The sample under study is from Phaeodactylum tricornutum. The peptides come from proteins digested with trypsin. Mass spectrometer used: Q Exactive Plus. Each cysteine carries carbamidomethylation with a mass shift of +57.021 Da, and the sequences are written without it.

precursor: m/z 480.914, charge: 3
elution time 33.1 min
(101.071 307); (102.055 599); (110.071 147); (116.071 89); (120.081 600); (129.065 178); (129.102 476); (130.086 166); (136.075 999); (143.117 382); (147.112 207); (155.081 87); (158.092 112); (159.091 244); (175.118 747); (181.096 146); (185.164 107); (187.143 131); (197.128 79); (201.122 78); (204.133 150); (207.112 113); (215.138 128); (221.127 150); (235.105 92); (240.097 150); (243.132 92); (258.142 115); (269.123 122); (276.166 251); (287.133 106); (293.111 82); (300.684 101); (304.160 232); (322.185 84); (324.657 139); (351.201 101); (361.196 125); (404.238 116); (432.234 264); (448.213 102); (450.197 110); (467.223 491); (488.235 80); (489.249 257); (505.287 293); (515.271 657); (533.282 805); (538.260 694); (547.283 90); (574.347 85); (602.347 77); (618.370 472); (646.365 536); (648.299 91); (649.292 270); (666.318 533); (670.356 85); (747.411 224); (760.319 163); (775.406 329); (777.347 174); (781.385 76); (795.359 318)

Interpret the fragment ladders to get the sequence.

Neutral precursor mass: 1439.720 Da, from m/z 480.914 at charge 3+.

y ladder, starting at 19.018 for water plus a proton, read from the C-terminus:
y1 175.118: +156.100 = R
y2 304.160: +129.042 = E
y3 467.223: +163.063 = Y
y4 538.260: +71.037 = A
y5 666.318: +128.058 = Q
y6 795.359: +129.041 = E
Going from the last y ion to the whole peptide (MH+): 645.37 = a stretch that the mass alone does not identify

Reading from the N-terminal end, the b series starts at a proton (1.007):
b(n) 361.196: +360.189 = a stretch that the mass alone does not identify
b(n) 432.234: +71.038 = A
b(n) 533.282: +101.048 = T
b(n) 646.365: +113.083 = L/I
b(n) 775.406: +129.041 = E

So far the sequence reads [360.189 Da]ATLEQAYER, with masses in place of the unread parts. Any L could be I.

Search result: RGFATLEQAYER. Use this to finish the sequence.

RGF accounts for the 360.189 gap (calc. 360.191).
Calculated mass 1439.716 Da; observed 1439.720 Da.

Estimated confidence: very strong, 99%
Fragment annotation: 136.075 = immonium Y | 533.282 = b5 | 175.118 = y1 | 538.260 = y4 | 515.271 = b5-H2O | 120.081 = immonium F | 102.055 = immonium E | 646.365 = b6 | 666.318 = y5 | 467.223 = y3 | 618.370 = a6 | 775.406 = b7 | 795.359 = y6 | 101.071 = immonium Q | 505.287 = a5 | 649.292 = y5-NH3 | 432.234 = b4 | 304.160 = y2 | 747.411 = a7 | 777.347 = y6-H2O | 324.657 = y5-H2O²⁺ | 187.143 = internal-TL-CO | 215.138 = internal-TL | 361.196 = b3 | 404.238 = a4 | 258.142 = b5-H2O²⁺ | 207.112 = internal-AY-CO | 158.092 = y1-NH3 | 450.197 = y3-NH3 | 287.133 = y2-NH3 | 243.132 = internal-LE | 235.105 = internal-AY | 293.111 = internal-YE | 197.128 = internal-TL-H2O